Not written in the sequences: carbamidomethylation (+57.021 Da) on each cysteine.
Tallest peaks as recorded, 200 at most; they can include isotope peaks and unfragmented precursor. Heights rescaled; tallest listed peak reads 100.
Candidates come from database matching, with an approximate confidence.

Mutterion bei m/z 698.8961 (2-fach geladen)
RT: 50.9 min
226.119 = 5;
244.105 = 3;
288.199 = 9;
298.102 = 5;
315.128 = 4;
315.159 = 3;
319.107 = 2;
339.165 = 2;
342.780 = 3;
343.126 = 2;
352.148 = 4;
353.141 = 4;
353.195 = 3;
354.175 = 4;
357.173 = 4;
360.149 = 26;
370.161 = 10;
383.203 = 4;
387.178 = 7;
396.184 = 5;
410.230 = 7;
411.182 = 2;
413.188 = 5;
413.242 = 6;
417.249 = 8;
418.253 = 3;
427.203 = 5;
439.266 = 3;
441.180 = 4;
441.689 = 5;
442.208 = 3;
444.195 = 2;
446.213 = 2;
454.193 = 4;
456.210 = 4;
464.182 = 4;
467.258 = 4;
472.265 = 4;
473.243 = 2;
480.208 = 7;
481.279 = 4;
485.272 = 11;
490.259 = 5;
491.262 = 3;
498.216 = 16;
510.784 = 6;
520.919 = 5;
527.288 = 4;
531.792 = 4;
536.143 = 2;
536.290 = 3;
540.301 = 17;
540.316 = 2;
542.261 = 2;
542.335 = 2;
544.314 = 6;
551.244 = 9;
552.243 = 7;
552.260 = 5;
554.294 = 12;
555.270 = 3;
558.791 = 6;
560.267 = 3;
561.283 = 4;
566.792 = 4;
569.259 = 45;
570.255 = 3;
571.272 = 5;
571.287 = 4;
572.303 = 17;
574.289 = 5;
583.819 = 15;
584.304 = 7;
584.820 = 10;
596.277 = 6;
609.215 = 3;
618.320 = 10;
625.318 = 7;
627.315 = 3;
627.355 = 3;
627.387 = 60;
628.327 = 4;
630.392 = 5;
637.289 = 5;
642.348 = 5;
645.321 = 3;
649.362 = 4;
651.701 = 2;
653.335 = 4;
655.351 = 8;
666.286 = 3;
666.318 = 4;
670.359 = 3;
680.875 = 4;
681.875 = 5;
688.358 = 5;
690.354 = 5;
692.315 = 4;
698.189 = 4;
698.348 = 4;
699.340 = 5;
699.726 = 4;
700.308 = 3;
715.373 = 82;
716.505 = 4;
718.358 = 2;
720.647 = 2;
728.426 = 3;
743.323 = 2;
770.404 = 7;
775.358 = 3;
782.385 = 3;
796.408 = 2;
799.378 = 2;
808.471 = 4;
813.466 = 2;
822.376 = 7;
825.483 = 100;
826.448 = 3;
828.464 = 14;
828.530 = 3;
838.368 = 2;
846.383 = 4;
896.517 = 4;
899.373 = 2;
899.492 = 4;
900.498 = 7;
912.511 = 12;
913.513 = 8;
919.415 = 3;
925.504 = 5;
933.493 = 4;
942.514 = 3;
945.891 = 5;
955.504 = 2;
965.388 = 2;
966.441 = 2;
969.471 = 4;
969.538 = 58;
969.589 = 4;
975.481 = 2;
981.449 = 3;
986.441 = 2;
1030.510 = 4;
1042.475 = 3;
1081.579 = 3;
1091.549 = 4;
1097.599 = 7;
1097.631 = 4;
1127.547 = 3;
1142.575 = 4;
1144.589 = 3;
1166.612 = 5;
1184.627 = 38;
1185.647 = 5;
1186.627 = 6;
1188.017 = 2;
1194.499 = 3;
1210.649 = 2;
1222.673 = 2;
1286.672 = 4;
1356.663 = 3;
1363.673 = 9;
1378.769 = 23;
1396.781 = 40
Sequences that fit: {"VLSQGSPTPIEIR": "firm, 99%"}
Calculated monoisotopic mass: 1395.7722 Da
Matched intensity: 41%
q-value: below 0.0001
Precursor neutral mass: 1395.778 Da
Residues whose order the peaks leave open: P9-I10
Explained peaks:
ion	m/z
y2	288.20
SQGS internal	360.15
y7²⁺	413.24
y3	417.25
y3 isotope	418.25
b5-H2O	467.26
b5	485.27
y10-H2O²⁺	540.30
b6-H2O	554.29
b6-NH3	555.27
b6	572.30
y11-H2O²⁺	583.82
y11-NH3²⁺	584.30
y5	627.39
y12²⁺	649.36
y6	728.43
b8	770.40
y7-NH3	808.47
y7	825.48
y8	912.51
y8 isotope	913.51
y9	969.54
y10	1097.60
y11-H2O	1166.61
y11	1184.63
b12	1222.67
precursor	1396.78

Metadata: The sample was obtained from Flavobacterium johnsoniae. The sample: medium: CYE medium. Enzyme: trypsin. Note that the instrument was timsTOF Pro.